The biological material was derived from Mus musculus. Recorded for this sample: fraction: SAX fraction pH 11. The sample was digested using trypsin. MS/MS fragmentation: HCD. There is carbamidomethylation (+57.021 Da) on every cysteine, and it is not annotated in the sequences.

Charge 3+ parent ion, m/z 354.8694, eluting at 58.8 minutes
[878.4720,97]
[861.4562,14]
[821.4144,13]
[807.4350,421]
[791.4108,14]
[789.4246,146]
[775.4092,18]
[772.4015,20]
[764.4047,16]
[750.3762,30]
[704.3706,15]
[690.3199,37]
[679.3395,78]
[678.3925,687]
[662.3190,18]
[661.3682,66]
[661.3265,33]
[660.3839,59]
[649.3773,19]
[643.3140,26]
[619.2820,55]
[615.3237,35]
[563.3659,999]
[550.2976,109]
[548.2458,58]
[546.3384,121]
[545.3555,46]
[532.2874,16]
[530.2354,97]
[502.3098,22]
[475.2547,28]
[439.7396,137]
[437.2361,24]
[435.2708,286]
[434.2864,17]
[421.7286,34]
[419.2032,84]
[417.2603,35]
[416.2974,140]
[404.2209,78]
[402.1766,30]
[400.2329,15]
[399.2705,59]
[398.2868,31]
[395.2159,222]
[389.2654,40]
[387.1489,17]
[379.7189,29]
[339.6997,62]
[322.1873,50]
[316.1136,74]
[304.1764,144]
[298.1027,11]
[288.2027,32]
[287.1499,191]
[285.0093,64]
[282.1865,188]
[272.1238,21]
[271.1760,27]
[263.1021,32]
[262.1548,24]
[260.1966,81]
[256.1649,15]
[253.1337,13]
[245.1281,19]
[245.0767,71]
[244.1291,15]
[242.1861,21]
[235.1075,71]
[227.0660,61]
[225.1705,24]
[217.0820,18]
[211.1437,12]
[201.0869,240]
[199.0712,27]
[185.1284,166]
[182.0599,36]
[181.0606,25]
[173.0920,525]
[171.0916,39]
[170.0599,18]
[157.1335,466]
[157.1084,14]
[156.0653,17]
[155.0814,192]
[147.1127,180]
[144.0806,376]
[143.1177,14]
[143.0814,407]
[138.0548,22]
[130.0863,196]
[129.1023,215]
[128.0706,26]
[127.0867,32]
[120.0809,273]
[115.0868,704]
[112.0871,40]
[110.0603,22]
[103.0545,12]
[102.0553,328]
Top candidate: LAAEDFRLK
ID confidence: near certain
Other contenders: none
Modifications: none
Formula: C48H79N13O14
Mass error: -0.5 ppm
Intensity explained: 77%
Bond coverage: 8 of 8
Protein's organism: Mus musculus
Residues the ladder does not order: none
Annotated peaks: y1 = 147.1127 | y2 = 260.1966 | y3 = 416.2974 | y4 = 563.3659 | y4^2 = 282.1865 | y5 = 678.3925 | y5^2 = 339.6997 | y6 = 807.4350 | y6^2 = 404.2209 | y7 = 878.4720 | y7^2 = 439.7396 | y8^2 = 475.2547 | b2 = 185.1284 | b3 = 256.1649 | y1-H2O = 129.1023 | y1-NH3 = 130.0863 | y2-H2O = 242.1861 | y3-H2O = 398.2868 | y3-NH3 = 399.2705 | y4-H2O = 545.3555 | y4-NH3 = 546.3384 | y5-H2O = 660.3839 | y5-NH3 = 661.3682 | y6-H2O = 789.4246 | y6-H2O^2 = 395.2159 | a2 = 157.1335 | AA-CO internal = 115.0868 | AA internal = 143.0814 | AE-CO internal = 173.0920 | AE internal = 201.0869 | ED-CO internal = 217.0820 | ED-H2O internal = 227.0660 | DF-CO internal = 235.1075 | ED internal = 245.0767 | DF internal = 263.1021 | AAE internal = 272.1238 | AED-H2O internal = 298.1027 | FR internal = 304.1764 | AED internal = 316.1136 | AAED internal = 387.1489 | FRL internal = 417.2603 | DFR internal = 419.2032 | DFRL internal = 532.2874 | EDFR internal = 548.2458 | imm E = 102.0553 | imm R-NH3 = 112.0871 | imm F = 120.0809